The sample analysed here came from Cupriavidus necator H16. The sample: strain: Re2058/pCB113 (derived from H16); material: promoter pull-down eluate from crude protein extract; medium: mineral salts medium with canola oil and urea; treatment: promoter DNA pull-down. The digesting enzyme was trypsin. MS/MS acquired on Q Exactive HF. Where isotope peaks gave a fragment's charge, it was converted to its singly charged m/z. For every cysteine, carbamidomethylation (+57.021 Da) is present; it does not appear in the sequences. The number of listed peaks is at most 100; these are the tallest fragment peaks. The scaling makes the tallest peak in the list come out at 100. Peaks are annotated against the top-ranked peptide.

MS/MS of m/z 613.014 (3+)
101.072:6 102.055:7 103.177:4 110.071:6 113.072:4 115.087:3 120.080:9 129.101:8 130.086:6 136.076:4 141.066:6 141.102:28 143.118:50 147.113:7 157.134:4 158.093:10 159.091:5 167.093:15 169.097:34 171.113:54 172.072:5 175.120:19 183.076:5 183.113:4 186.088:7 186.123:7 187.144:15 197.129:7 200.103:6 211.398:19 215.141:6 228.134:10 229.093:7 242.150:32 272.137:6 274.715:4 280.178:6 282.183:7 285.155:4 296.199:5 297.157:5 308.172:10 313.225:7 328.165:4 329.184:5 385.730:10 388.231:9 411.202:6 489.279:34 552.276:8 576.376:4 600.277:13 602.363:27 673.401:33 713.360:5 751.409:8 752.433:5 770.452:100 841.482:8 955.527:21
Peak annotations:
- y1 +R, 175.120
- y3 +VN, 388.231
- y4 +T, 489.279
- y5 +L, 602.363
- y6 +A, 673.401
- y7 +P, 770.452
- y7^2, 385.730
- y8 +A, 841.482
- y9 +N, 955.527
- b2 +VA, 171.113
- b3 +A, 242.150
- y1-NH3, 158.093
- y2-NH3, 272.137
- b7-NH3, 552.276
- b9-H2O, 751.409
- a2, 143.118
- internal-AP-CO, 141.102
- internal-AP, 169.097
- internal-NG, 172.072
- internal-NA, 186.088
- internal-TI-CO, 187.144
- internal-TI-H2O, 197.129
- internal-TI, 215.141
- internal-IN, 228.134
- internal-NGG, 229.093
- internal-PAL, 282.183
- internal-AVN, 285.155
- internal-VNGG, 328.165
- internal-TIN, 329.184
Best hit: VAAVNGGVTINAPALTVNR (almost certain, 99%)
Modifications: none
Calculated mass: 1836.0217 Da
Bond coverage: 10 of 18
Species: Cupriavidus necator
Observed mass: 1836.020 Da